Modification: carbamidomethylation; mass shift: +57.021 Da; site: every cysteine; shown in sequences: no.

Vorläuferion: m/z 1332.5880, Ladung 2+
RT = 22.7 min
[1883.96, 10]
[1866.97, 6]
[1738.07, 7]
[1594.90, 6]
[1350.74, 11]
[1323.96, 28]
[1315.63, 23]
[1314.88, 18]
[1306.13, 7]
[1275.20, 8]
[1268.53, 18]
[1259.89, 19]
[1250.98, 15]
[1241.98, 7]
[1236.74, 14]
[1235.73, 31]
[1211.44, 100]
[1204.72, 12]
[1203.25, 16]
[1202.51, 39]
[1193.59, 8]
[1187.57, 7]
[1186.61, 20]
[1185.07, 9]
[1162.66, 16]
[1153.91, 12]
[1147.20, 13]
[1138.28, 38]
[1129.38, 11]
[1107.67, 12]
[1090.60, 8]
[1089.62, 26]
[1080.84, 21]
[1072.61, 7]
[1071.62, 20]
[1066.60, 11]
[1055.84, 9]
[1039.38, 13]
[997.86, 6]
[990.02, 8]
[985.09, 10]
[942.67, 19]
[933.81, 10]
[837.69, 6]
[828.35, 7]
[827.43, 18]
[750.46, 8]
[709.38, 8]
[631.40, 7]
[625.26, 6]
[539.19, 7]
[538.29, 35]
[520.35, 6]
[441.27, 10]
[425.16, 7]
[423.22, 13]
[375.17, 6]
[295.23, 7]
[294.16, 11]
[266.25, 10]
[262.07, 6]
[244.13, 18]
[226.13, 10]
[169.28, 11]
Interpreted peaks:
  226.13 b2-18
  244.13 b2
  262.07 y2
  425.16 y3
  538.29 y4
  539.19 y4 iso1
  709.38 y6
  837.69 y7
  942.67 y16^2
  1089.62 y9-18
  1107.67 y9
  1162.66 y20^2
  1202.51 b21^2 or y21-18^2
  1211.44 y21^2
  1235.73 y10
  1236.74 y10 iso1
  1268.53 y22^2
  1323.96 precursor-18^2
  1350.74 y11
  1594.90 y13
  1866.97 y16-17
  1883.96 y16
Suggested sequence: ENPPVEDSSDEDDKRNQGNLYDK (firm, 99%)
Modified residues: none
Elemental formula: C108H166N32O47
Error: +1.2 ppm
Share of listed intensity explained: 47%
Bond coverage: 13 of 22
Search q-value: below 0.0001
Neutral mass: 2663.161 Da

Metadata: The digesting enzyme was trypsin. Spectra from Orbitrap Eclipse. MS2 resolution: low (0.5 m/z tolerance).